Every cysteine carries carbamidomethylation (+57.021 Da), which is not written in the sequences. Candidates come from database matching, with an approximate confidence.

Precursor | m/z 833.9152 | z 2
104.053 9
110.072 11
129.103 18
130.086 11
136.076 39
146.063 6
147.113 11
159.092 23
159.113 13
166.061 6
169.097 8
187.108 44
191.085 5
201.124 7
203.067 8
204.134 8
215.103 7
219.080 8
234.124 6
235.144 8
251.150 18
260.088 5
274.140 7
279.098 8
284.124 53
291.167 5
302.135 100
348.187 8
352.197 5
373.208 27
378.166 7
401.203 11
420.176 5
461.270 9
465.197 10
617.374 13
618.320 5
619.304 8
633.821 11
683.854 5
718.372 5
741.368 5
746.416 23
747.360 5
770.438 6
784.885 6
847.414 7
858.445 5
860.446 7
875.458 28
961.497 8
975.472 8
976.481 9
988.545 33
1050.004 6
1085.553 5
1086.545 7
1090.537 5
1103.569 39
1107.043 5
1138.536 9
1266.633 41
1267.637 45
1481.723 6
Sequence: VSDVYDIEERLGSGK (prob. 99%)
Formula: C71H115N19O27; Theoretical neutral mass: 1665.8210 Da; Precursor mass error: -3.1 ppm; Cleavages seen: 13 of 14; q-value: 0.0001; Protein: Myosin light chain kinase, smooth muscle (Mylk, Q6PDN3); Species: Mus musculus; Neutral mass: 1665.816 Da; Stretches of unproven order: V1-S2
Peak assignments:
ion	m/z
y1-H2O	129.10
y1-NH3	130.09
imm(Y)	136.08
y1	147.11
a2	159.11
b2-H2O	169.10
b2	187.11
SD internal	203.07
y2	204.13
DV internal	215.10
a3	274.14
YD internal	279.10
b3-H2O	284.12
y3	291.17
b3	302.14
y4	348.19
a4	373.21
DVY internal	378.17
b4	401.20
y5	461.27
SDVY internal	465.20
y6	617.37
y11^2	633.82
y7	746.42
y8	875.46
y9	988.55
y10-H2O	1085.55
y10-NH3	1086.55
y10	1103.57
y11	1266.63
y11 13C	1267.64

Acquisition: The analysed material came from Mus musculus. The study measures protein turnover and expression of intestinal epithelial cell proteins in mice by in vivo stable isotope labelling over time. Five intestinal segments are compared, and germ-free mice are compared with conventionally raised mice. Conditions of this sample: fraction: SAX fraction pH 3. The proteins were cleaved with trypsin. Precursor fragmentation: HCD.